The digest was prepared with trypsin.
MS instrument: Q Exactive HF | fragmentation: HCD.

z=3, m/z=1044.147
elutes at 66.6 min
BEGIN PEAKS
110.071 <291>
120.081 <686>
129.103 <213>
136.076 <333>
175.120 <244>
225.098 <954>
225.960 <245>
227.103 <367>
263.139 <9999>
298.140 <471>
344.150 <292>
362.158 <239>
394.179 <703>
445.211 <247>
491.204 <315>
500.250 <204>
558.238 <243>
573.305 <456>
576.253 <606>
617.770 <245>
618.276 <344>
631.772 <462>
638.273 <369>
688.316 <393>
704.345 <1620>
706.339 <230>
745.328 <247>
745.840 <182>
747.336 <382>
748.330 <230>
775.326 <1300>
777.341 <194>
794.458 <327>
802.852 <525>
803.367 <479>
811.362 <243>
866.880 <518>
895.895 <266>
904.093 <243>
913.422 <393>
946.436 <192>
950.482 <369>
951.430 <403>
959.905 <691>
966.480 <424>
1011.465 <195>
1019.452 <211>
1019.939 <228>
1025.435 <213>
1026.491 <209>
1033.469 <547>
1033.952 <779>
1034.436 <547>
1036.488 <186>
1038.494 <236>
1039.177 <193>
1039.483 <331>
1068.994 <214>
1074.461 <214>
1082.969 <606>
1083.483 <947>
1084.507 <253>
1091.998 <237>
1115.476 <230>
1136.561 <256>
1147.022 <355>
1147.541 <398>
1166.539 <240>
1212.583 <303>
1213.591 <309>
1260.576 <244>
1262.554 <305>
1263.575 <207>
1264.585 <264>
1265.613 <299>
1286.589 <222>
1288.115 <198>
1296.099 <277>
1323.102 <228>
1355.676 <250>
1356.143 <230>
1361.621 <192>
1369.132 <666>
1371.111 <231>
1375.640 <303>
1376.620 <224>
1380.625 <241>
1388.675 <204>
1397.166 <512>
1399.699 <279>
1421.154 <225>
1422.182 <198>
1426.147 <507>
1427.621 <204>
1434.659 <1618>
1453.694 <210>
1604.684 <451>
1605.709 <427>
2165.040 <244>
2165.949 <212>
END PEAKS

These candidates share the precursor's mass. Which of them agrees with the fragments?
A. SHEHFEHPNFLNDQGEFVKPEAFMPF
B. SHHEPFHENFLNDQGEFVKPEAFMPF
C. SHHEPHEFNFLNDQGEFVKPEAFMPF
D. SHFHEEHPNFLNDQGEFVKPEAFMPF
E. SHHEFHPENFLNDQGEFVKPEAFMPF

Answer: E (SHHEFHPENFLNDQGEFVKPEAFMPF). Matched b and y ion counts: 22 for A, 22 for B, 22 for C, 21 for D and 24 for E.

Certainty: 99%
Labelled peaks:
y2: 263.139
y3: 394.179
y8: 966.480
y24^2: 1453.694
b2: 225.098
b3: 362.158
b4: 491.204
b5: 638.273
b6: 775.326
b9: 1115.476
b9^2: 558.238
b10: 1262.554
b10^2: 631.772
b11: 1375.640
b11^2: 688.316
b12^2: 745.328
b13: 1604.684
b13^2: 802.852
b14^2: 866.880
b16^2: 959.905
b18^2: 1082.969
b19^2: 1147.022
b23^2: 1369.132
b24^2: 1434.659
y23-NH3^2: 1376.620
b3-H2O: 344.150
b18-NH3^2: 1074.461
b22-H2O^2: 1286.589
b24-NH3^2: 1426.147
a6: 747.336
PE internal: 227.103
PEA internal: 298.140
PEAF internal: 445.211
PEAFM internal: 576.253
imm(H): 110.071
imm(F): 120.081